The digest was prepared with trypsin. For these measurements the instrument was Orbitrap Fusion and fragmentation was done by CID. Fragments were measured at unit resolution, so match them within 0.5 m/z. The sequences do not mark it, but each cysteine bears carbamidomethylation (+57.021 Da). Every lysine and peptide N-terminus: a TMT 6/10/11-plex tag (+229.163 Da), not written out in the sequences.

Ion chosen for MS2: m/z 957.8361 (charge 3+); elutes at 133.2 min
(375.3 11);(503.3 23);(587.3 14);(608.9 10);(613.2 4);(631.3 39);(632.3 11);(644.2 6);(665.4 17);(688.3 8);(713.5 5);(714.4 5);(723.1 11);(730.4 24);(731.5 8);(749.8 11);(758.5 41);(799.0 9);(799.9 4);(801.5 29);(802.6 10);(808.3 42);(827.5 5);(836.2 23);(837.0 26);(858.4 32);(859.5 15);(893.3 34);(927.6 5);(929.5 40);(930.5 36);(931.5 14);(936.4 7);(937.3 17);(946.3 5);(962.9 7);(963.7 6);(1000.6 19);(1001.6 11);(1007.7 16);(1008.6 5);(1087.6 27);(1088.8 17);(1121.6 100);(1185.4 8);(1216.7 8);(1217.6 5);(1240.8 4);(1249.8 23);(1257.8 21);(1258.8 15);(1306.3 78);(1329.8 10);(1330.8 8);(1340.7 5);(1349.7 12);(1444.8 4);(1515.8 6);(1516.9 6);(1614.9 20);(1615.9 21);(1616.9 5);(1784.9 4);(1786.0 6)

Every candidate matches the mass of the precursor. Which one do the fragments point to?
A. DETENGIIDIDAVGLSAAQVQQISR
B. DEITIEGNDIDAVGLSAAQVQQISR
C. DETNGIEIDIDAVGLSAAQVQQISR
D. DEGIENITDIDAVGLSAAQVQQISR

Choice B, DEITIEGNDIDAVGLSAAQVQQISR. b and y ions that find a matching peak: 16 for A, 20 for B, 17 for C and 18 for D.

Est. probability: 99%
Fragment annotation: y3 at 375.3 | y4 at 503.3 | b3 at 587.3 | b9^2 at 608.9 | y5 at 631.3 | y5 iso1 at 632.3 | b10^2 at 665.4 | b4 at 688.3 | y6-NH3 at 713.5 | b11^2 at 723.1 | y6 at 730.4 | y6 iso1 at 731.5 | b12^2 at 758.5 | b13-H2O^2 at 799.0 | b5 at 801.5 | b5 iso1 at 802.6 | b13^2 at 808.3 | b14-H2O^2 at 827.5 | b14^2 at 836.2 | y7 at 858.4 | y7 iso1 at 859.5 | b15^2 at 893.3 | b16-H2O^2 at 927.6 | y8 at 929.5 | b16^2 at 936.4 | y9 at 1000.6 | y9 iso1 at 1001.6 | b18^2 at 1007.7 | y10 at 1087.6 | y10 iso1 at 1088.8 | b9 at 1216.7 | b9 iso1 at 1217.6 | y12 at 1257.8 | y12 iso1 at 1258.8 | b24^2 at 1349.7 | b11 at 1444.8 | b12 at 1515.8 | b12 iso1 at 1516.9 | b13 at 1614.9 | b13 iso1 at 1615.9 | b15 at 1784.9 | b15 iso1 at 1786.0